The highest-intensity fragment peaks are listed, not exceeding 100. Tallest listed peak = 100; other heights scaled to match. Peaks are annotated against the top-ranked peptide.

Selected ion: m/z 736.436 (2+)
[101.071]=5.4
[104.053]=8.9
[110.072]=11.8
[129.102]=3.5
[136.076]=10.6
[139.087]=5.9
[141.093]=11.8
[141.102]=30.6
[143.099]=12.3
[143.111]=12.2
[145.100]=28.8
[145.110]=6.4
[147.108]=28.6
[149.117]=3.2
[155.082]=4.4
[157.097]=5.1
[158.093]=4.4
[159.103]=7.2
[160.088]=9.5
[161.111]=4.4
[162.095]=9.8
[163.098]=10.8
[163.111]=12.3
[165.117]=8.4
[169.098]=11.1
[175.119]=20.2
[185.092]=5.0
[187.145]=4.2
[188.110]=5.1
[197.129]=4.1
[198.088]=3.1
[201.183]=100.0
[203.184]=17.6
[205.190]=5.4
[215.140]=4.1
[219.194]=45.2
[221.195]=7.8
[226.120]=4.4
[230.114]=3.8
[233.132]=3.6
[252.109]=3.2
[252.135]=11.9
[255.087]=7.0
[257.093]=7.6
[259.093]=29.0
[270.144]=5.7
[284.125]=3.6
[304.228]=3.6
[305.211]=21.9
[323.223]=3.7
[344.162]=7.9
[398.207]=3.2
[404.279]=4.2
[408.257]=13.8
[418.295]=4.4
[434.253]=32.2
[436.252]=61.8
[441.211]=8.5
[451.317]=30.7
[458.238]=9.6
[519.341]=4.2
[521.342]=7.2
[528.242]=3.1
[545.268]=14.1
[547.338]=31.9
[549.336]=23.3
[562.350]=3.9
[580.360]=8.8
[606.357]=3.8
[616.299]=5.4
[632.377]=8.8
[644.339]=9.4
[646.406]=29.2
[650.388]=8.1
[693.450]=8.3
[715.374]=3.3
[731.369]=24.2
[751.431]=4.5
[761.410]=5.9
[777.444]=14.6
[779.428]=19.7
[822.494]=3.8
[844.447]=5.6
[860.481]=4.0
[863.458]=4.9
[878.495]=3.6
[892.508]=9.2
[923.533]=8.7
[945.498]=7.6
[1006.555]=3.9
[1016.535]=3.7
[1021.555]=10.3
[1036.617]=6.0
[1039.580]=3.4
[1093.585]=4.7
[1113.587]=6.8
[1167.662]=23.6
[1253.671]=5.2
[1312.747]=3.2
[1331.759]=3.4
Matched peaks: 451.317 y(1) +K(itraq8), 580.360 y(2) +E, 693.450 y(3) +L, 822.494 y(4) +E, 923.533 y(5) +T, 1036.617 y(6) +L, 436.252 b(1) +(itraq8)-M, 549.336 b(2) +L, 650.388 b(3) +T, 779.428 b(4) +E, 892.508 b(5) +L, 1021.555 b(6) +E, 562.350 y(2)-H2O, 632.377 b(3)-H2O, 761.410 b(4)-H2O, 408.257 a(1), 521.342 a(2), 751.431 a(4), 104.053 imm M, 305.211 intact tag
ID: (itraq8)-MLTELEK(itraq8), probability 99%
Molecular formula: C51[13C]14H114N14[15N]2O19S
Explained intensity: 24%
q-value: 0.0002
Species: Homo sapiens
Measured neutral mass: 1470.857 Da

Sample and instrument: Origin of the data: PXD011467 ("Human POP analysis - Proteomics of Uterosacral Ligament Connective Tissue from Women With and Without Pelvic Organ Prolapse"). Sample organism: Homo sapiens. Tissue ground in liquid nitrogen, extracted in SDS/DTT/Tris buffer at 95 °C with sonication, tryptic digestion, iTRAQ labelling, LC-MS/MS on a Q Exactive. Sample conditions: material: uterosacral ligament connective tissue. The enzyme used for digestion was trypsin. The mass spectrometer used for acquisition was Q Exactive.